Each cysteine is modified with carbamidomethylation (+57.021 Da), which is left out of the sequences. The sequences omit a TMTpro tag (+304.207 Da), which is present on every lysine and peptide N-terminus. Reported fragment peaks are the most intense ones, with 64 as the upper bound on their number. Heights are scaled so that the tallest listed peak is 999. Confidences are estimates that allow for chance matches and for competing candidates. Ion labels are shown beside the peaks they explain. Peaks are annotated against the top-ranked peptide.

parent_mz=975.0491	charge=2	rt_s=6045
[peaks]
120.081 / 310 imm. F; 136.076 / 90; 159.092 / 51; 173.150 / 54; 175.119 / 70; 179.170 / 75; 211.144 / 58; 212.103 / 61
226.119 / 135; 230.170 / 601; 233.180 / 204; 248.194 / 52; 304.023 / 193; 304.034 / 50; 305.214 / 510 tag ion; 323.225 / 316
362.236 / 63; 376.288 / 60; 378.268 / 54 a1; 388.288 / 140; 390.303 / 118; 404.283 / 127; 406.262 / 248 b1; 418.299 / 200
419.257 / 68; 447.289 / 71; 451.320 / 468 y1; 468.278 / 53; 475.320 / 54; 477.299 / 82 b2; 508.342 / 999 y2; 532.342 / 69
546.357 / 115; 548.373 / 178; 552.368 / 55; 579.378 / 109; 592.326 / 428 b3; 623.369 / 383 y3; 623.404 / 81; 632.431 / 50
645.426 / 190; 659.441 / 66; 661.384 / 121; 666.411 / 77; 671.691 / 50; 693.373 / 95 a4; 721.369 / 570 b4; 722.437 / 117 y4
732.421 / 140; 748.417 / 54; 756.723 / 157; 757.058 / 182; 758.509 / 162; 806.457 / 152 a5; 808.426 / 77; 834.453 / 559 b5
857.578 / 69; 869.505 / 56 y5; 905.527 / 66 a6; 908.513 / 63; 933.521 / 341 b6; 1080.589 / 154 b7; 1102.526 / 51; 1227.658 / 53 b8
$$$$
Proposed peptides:
  TADELVFFVN[Deamidated]GK (confidence 99%)
PTMs: deamidation on N10 | Precursor error: +1.7 ppm | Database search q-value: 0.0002 | Residues whose order the peaks leave open: none

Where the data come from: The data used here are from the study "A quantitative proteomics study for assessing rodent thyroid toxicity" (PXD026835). The sample under study is from Rattus norvegicus. Cleavage enzyme: trypsin. Recorded with HCD fragmentation (instrument: Q Exactive HF).